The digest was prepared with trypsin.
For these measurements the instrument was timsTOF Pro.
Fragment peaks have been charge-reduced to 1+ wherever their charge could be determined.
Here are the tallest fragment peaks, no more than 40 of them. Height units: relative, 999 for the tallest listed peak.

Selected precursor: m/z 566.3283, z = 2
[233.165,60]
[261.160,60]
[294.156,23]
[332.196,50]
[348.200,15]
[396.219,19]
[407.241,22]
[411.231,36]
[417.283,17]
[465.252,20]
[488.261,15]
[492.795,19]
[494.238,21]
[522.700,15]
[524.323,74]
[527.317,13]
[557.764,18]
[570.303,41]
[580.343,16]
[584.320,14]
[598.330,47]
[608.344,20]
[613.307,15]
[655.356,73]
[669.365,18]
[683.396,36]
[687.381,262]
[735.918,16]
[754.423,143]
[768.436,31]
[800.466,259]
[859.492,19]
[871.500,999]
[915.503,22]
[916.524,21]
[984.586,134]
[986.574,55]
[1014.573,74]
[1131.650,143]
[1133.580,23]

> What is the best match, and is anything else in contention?
FLALYLHGVV [0.99]

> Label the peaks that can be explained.
mz,ion
233.165,a2
261.160,b2
294.156,int HGV
332.196,b3
407.241,int LHGV
411.231,y4
492.795,y9++
524.323,y5
608.344,b5
687.381,y6
800.466,y7
871.500,y8
915.503,b8
984.586,y9
986.574,a9
1014.573,b9
1131.650,parent

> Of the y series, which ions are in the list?
y4, y5, y6, y7, y8 and y9.

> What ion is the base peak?
The peak at m/z 871.500 is the ion y8, which here means the last 8 residues (ALYLHGVV), charge 1+.

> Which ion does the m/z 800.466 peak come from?
The identity of the m/z 800.466 peak is y7: the last 7 residues (LYLHGVV), charge 1+.

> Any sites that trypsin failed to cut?
The peptide contains none.